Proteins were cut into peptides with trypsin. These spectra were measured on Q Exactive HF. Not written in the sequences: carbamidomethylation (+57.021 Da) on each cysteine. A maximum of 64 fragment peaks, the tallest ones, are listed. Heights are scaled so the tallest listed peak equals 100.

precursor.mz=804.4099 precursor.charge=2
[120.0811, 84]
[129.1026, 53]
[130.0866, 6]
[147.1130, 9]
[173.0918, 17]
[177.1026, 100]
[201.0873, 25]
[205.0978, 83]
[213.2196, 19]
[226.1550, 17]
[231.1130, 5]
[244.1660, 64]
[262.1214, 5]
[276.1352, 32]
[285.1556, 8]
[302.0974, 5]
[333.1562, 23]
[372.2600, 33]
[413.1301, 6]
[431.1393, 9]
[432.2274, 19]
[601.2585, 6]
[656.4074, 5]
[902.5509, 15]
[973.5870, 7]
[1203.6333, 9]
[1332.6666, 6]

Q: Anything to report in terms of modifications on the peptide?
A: No modifications to list.

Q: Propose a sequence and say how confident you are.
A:
  GFAEDDAVFNAVKPK 99%

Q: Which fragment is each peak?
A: 147.11 y1 +K; 244.17 y2 +P; 372.26 y3 +K; 656.41 y6 +NAV; 902.55 y8 +VF; 973.59 y9 +A; 1203.63 y11 +DD; 1332.67 y12 +E; 205.10 b2 +GF; 276.14 b3 +A; 129.10 y1-H2O; 130.09 y1-NH3; 226.16 y2-H2O; 177.10 a2; 173.09 internal AE-CO; 201.09 internal AE; 262.12 internal FN; 285.16 internal NAV; 302.10 internal DDA; 333.16 internal FNA; 431.14 internal AEDD; 432.23 internal AVFN; 120.08 Imm-F